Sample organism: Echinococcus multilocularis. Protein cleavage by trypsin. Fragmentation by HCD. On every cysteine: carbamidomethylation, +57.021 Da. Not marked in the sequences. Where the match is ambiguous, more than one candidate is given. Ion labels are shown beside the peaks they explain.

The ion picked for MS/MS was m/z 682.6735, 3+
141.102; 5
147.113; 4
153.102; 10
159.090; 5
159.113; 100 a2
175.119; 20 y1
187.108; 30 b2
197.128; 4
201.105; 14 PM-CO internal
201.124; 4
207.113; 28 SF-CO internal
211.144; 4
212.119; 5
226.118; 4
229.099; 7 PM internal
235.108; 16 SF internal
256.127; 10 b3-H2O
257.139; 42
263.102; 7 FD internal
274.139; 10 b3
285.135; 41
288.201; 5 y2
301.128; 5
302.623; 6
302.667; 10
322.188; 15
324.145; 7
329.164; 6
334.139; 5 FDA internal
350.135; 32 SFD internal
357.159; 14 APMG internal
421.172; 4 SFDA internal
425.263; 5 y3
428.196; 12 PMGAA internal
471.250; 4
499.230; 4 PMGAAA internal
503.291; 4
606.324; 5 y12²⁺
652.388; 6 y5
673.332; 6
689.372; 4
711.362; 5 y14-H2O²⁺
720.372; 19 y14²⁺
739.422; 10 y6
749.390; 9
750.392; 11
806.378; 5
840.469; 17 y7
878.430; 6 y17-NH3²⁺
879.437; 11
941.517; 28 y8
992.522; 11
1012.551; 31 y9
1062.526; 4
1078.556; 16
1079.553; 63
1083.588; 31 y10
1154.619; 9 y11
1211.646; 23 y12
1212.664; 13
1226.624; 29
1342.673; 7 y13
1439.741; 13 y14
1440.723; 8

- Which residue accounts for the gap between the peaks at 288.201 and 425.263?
  Peak-to-peak difference 137.062; matches histidine (H), residue mass 137.059.

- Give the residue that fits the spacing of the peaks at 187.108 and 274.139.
  Observed difference: 87.031. Matching residue: serine (S). Residue mass: 87.032.

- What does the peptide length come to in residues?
  It contains 20 residues.

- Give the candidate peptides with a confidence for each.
  SVSFDAPMGAAATTSNLHIR
Assignment confidence: 0.99

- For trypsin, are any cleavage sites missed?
  No, none.

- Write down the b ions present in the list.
  b2 and b3.

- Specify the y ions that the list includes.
  y1, y2, y3, y5, y6, y7, y8, y9, y10, y11, y12, y13 and y14.